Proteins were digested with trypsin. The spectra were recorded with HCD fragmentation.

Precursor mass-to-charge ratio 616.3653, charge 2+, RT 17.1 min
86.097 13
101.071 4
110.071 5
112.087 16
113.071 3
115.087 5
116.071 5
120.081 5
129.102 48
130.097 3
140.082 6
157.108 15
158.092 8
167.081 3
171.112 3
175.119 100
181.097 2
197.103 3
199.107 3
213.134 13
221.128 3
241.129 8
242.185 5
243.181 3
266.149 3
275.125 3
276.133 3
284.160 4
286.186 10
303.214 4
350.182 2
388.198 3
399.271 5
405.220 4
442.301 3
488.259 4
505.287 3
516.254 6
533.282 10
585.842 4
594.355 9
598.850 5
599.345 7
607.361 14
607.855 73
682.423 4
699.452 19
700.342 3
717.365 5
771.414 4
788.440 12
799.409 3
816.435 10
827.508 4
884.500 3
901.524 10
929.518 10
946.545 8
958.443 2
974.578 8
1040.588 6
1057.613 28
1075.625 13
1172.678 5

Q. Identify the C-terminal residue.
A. R, arginine.

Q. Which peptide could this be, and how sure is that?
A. RTFQPSVLKR
P(correct): 0.99

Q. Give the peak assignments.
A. 86.097 Imm-L/I | 101.071 Imm-Q | 112.087 Imm-R-NH3 | 120.081 Imm-F | 157.108 y1-H2O | 158.092 y1-NH3 | 175.119 y1 | 241.129 b2-NH3 | 242.185 internal LK | 266.149 internal PSV-H2O | 276.133 internal FQ | 284.160 internal PSV | 286.186 y2-NH3 | 303.214 y2 | 350.182 b6-H2O^2+ | 388.198 b3-NH3 | 399.271 y3-NH3 | 405.220 b3 | 505.287 a4 | 516.254 b4-NH3 | 533.282 b4 | 607.361 prec-H2O^2+ | 607.855 prec-NH3^2+ | 682.423 y6-NH3 | 699.452 y6 | 700.342 b6-NH3 | 717.365 b6 | 788.440 a7 | 799.409 b7-NH3 | 816.435 b7 | 827.508 y7 | 901.524 a8 | 929.518 b8 | 974.578 y8 | 1040.588 b9-NH3 | 1057.613 b9 | 1075.625 y9

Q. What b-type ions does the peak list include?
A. b3, b4, b6, b7, b8 and b9.

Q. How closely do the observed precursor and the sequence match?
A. Referenced to the computed m/z of 616.3671, the error is -3.0 ppm.

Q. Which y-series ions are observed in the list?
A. y1, y2, y6, y7, y8 and y9.